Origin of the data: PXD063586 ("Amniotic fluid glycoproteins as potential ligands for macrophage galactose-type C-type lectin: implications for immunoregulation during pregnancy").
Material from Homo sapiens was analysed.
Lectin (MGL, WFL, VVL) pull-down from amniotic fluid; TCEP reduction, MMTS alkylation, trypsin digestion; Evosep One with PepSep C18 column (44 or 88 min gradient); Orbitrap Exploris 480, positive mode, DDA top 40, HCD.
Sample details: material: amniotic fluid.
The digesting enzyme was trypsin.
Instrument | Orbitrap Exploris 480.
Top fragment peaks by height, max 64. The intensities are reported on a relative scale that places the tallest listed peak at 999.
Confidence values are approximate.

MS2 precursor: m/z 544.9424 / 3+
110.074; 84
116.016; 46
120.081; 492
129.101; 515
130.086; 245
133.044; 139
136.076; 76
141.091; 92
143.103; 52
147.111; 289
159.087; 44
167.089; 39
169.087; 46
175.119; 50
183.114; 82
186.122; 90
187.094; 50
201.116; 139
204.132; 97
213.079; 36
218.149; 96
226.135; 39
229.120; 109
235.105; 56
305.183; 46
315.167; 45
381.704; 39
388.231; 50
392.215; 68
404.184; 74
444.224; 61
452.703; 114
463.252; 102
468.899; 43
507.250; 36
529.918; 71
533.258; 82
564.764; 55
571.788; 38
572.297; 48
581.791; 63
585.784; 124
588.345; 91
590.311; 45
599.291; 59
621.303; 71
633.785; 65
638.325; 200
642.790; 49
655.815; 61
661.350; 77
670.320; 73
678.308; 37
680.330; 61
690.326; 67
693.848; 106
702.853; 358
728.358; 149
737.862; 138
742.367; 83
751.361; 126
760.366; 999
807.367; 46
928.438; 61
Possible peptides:
* LDELRDEGK(+114.03)ASSAK - very likely
Elemental formula: C67H113N19O28
Calculated mass: 1631.8002 Da
Precursor error: +3.1 ppm
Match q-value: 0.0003
Source protein: Albumin (ALB, P02768)
Species: Homo sapiens
Precursor neutral mass: 1631.805 Da
Residues whose order the peaks leave open: R5-D6
What each peak is:
110.074; 84 "?"
116.016; 46 "?"
120.081; 492 "?"
129.101; 515 "y1-H2O+"
130.086; 245 "y1-NH3+"
133.044; 139 "?"
136.076; 76 "?"
141.091; 92 "?"
143.103; 52 "?"
147.111; 289 "y1+"
159.087; 44 "?"
167.089; 39 "?"
169.087; 46 "?"
175.119; 50 "?"
183.114; 82 "?"
186.122; 90 "?"
187.094; 50 "?"
201.116; 139 "?"
204.132; 97 "?"
213.079; 36 "?"
218.149; 96 "y2+"
226.135; 39 "?"
229.120; 109 "b2+"
235.105; 56 "?"
305.183; 46 "y3+"
315.167; 45 "?"
381.704; 39 "y7++"
388.231; 50 "?"
392.215; 68 "y4+"
404.184; 74 "?"
444.224; 61 "?"
452.703; 114 "?"
463.252; 102 "y5+"
468.899; 43 "?"
507.250; 36 "y13+++"
529.918; 71 "?"
533.258; 82 "?"
564.764; 55 "?"
571.788; 38 "?"
572.297; 48 "?"
581.791; 63 "y10++"
585.784; 124 "b9++"
588.345; 91 "?"
590.311; 45 "?"
599.291; 59 "?"
621.303; 71 "b10++"
633.785; 65 "?"
638.325; 200 "y11++"
642.790; 49 "?"
655.815; 61 "b11-H2O++"
661.350; 77 "?"
670.320; 73 "?"
678.308; 37 "?"
680.330; 61 "?"
690.326; 67 "?"
693.848; 106 "y12-H2O++"
702.853; 358 "y12++"
728.358; 149 "?"
737.862; 138 "?"
742.367; 83 "b6+"
751.361; 126 "y13-H2O++"
760.366; 999 "y13++"
807.367; 46 "?"
928.438; 61 "b8+"